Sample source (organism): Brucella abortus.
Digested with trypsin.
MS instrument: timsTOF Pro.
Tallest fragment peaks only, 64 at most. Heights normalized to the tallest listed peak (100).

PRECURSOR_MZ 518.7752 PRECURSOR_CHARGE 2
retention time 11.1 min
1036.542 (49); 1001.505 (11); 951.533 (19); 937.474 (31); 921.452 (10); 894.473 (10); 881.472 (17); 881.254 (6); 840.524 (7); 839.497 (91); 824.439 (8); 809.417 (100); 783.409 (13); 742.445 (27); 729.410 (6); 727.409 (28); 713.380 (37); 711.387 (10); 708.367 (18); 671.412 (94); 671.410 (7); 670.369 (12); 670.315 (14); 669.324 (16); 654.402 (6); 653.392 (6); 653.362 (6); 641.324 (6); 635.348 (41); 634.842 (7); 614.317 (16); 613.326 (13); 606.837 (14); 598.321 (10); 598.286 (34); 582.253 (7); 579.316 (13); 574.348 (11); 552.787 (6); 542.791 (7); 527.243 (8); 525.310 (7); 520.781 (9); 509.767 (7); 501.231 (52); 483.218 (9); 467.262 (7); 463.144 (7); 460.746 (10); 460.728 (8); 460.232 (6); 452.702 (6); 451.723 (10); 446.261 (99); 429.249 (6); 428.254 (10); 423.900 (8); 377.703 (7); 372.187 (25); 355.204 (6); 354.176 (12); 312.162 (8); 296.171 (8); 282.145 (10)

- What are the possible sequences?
  1. VQTEEFKR | 98%

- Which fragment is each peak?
  * 579.316 = y4
* 708.367 = y5
* 809.417 = y6
* 937.474 = y7
* 460.232 = y7-H2O^2+
* 460.728 = y7-NH3^2+
* 509.767 = p-H2O^2+
* 1036.542 = p
Probable co-eluting peptide: VLAGKDEPAPKPTTK, 3+, precursor 517.96. Ions: y4 446.261, y6 671.410, b7 713.380, y7 742.445, y8 839.497, b9 881.472